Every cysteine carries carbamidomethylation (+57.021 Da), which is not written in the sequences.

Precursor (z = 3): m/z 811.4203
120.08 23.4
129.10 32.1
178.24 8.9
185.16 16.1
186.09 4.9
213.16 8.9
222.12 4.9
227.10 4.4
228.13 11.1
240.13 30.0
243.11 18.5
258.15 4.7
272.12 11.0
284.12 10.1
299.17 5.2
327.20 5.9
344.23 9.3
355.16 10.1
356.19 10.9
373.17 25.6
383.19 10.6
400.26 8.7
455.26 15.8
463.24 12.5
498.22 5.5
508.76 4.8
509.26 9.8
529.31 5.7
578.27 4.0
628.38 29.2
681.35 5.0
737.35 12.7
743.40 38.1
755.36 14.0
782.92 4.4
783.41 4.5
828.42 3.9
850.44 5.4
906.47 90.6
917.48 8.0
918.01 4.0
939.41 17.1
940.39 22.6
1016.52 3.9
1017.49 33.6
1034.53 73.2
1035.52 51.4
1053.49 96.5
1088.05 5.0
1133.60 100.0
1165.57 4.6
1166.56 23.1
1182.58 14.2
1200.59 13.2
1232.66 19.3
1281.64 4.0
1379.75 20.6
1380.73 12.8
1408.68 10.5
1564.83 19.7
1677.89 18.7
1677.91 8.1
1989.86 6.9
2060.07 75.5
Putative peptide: EKDPEGVLGQFVVQYDVERPK (confidence 0.99)
Chemical formula: C109H170N28O35 | Cleavages seen: 15 of 20 | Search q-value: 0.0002 | Neutral mass: 2431.239 Da | Residues the ladder does not order: E1-K2, P4-E5, G6-V7, R19-K21
Matched peaks:
120.08 23.4 [immonium F]
129.10 32.1 [y1-H2O]
178.24 8.9 [?]
185.16 16.1 [VL-CO internal]
186.09 4.9 [GQ internal]
213.16 8.9 [VL internal]
222.12 4.9 [?]
227.10 4.4 [b4-NH3 2+]
228.13 11.1 [VQ internal]
240.13 30.0 [b2-H2O]
243.11 18.5 [?]
258.15 4.7 [b2]
272.12 11.0 [?]
284.12 10.1 [PEG internal]
299.17 5.2 [LGQ internal]
327.20 5.9 [VVQ internal]
344.23 9.3 [?]
355.16 10.1 [b3-H2O]
356.19 10.9 [?]
373.17 25.6 [b3]
383.19 10.6 [PEGV internal]
400.26 8.7 [y3]
455.26 15.8 [?]
463.24 12.5 [b9 2+]
498.22 5.5 [?]
508.76 4.8 [y8-H2O 2+]
509.26 9.8 [y8-NH3 2+]
529.31 5.7 [y4]
578.27 4.0 [?]
628.38 29.2 [y5]
681.35 5.0 [y11-H2O 2+]
737.35 12.7 [b7-H2O]
743.40 38.1 [y6]
755.36 14.0 [b7]
782.92 4.4 [y13 2+]
783.41 4.5 [?]
828.42 3.9 [?]
850.44 5.4 [b8-H2O]
906.47 90.6 [y7]
917.48 8.0 [y16 2+]
918.01 4.0 [?]
939.41 17.1 [?]
940.39 22.6 [?]
1016.52 3.9 [y8-H2O]
1017.49 33.6 [y8-NH3]
1034.53 73.2 [y8]
1035.52 51.4 [b10-H2O]
1053.49 96.5 [?]
1088.05 5.0 [y19 2+]
1133.60 100.0 [y9]
1165.57 4.6 [?]
1166.56 23.1 [?]
1182.58 14.2 [b11-H2O]
1200.59 13.2 [b11]
1232.66 19.3 [y10]
1281.64 4.0 [b12-H2O]
1379.75 20.6 [y11]
1380.73 12.8 [b13-H2O]
1408.68 10.5 [?]
1564.83 19.7 [y13]
1677.89 18.7 [y14]
1677.91 8.1 [?]
1989.86 6.9 [?]
2060.07 75.5 [y18]

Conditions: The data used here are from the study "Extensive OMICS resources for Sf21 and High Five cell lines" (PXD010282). Species listed for the study: Spodoptera frugiperda and Trichoplusia ni. Recorded for this sample: strain: High Five; material: cells; extract: tryptic peptides, high pH reversed-phase prefractionated; method: MaxQuant Andromeda peak list, HCD FTMS. Digestion was done with trypsin. Where isotope peaks gave a fragment's charge, it was converted to its singly charged m/z.